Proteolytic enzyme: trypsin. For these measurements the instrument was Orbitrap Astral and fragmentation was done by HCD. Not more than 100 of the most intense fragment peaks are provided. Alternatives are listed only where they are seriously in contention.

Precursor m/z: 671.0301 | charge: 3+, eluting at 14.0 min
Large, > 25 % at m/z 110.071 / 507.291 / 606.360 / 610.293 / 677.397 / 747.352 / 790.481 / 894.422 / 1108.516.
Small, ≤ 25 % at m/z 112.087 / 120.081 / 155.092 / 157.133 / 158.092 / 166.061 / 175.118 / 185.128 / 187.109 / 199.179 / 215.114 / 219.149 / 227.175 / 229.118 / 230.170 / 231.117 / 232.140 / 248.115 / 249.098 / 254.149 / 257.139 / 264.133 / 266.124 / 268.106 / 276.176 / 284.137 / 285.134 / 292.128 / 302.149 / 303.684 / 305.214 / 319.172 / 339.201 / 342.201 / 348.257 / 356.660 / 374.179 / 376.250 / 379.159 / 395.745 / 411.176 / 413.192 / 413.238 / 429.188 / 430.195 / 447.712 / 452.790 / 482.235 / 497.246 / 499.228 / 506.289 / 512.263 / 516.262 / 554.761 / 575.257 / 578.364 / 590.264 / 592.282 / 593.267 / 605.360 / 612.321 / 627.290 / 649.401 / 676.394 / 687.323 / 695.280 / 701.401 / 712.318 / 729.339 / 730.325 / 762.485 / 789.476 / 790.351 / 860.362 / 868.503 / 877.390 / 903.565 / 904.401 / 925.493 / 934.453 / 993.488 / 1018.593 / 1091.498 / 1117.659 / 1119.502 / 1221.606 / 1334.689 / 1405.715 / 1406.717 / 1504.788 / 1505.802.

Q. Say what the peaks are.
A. 110.071 -> immonium H | 112.087 -> immonium R-NH3 | 120.081 -> immonium F | 157.133 -> int(AL-CO) | 158.092 -> y1-NH3 | 175.118 -> y1 | 185.128 -> int(AL) | 199.179 -> int(LI-CO) | 215.114 -> y2-NH3 | 227.175 -> int(LI) | 229.118 -> int(ID) | 231.117 -> int(MV) | 232.140 -> y2 | 257.139 -> int(FH-CO) | 264.133 -> int(QY-CO) | 266.124 -> int(HQ) | 285.134 -> int(FH) | 292.128 -> int(QY) | 302.149 -> y3-NH3 | 305.214 -> cleaved tag | 319.172 -> y3 | 342.201 -> int(LID) | 348.257 -> a1 | 374.179 -> y6 2+ | 376.250 -> b1 | 379.159 -> int(QYS) | 413.192 -> int(FHQ) | 413.238 -> int(ALID) | 429.188 -> int(HQY) | 447.712 -> y7 2+ | 482.235 -> y4 | 497.246 -> y8 2+ | 499.228 -> int(DVFH) | 507.291 -> b2 | 512.263 -> int(VFHQ) | 554.761 -> y9 2+ | 578.364 -> a3 | 592.282 -> y5-H2O | 593.267 -> y5-NH3 | 606.360 -> b3 | 610.293 -> y5 | 649.401 -> a4 | 677.397 -> b4 | 701.401 -> b10 2+ | 729.339 -> y6-H2O | 730.325 -> y6-NH3 | 747.352 -> y6 | 762.485 -> a5 | 790.481 -> b5 | 877.390 -> y7-NH3 | 894.422 -> y7 | 903.565 -> b6 | 993.488 -> y8 | 1018.593 -> b7 | 1091.498 -> y9-NH3 | 1108.516 -> y9 | 1117.659 -> b8 | 1221.606 -> y10 | 1334.689 -> y11 | 1405.715 -> y12 | 1406.717 -> y12 M+1 | 1504.788 -> y13 | 1505.802 -> y13 M+1

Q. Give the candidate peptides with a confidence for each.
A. [TMTpro]-AMVALIDVFHQYSGR
ID confidence: secure, 99%